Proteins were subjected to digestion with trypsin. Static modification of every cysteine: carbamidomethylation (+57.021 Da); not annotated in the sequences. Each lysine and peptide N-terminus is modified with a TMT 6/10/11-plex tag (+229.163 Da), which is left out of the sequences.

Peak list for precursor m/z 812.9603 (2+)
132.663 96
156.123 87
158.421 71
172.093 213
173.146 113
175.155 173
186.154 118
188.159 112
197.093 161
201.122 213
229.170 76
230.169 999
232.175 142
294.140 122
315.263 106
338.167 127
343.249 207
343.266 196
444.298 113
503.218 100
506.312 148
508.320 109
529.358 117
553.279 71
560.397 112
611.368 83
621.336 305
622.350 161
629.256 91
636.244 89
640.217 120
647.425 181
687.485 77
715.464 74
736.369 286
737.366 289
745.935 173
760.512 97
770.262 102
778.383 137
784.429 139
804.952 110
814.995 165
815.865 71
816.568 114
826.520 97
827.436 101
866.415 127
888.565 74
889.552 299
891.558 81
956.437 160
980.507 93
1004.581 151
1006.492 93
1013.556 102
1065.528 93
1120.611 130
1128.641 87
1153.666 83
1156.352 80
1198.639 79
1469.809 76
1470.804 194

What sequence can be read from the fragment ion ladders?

The precursor sits at m/z 812.9603 with charge 2+, so the neutral mass is 1623.906 Da.

y series, reading in from the C-terminus, initial value water plus a proton (19.018):
y? 560.397: +541.379 = a gap that this step does not resolve
y? 647.425: +87.028 = S
y? 760.512: +113.087 = L/I
y? 889.552: +129.040 = E
y? 1004.581: +115.029 = D
Going from the last y ion to the whole peptide (MH+): 620.33 = a gap that this step does not resolve

With a proton (1.007) as the starting point, the b ladder from the N-terminus reads:
b1 343.249: +342.242 = L/I with the terminal +229.16
b2 506.312: +163.063 = Y
b3 621.336: +115.024 = D
b4 736.369: +115.033 = D
b? 1065.528: +329.159 = a gap that this step does not resolve
Step from the final b ion to the whole peptide (MH+ - H2O): 541.37 = a gap that this step does not resolve

From these steps alone: LYDDELS[gap 541.379]. Leu and Ile weigh the same, so both are written L.

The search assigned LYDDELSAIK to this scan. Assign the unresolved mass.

- AIK(tmt): calculated 541.379, observed 541.379
Its calculated mass is 1623.913 Da, and the precursor gives 1623.906.

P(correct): 99%
Annotated peaks:
230.169: cleaved tag
315.263: a(1)
343.249: b(1)
506.312: b(2)
560.397: y(3)
621.336: b(3)
647.425: y(4)
736.369: b(4)
760.512: y(5)
889.552: y(6)
1004.581: y(7)
1065.528: b(7)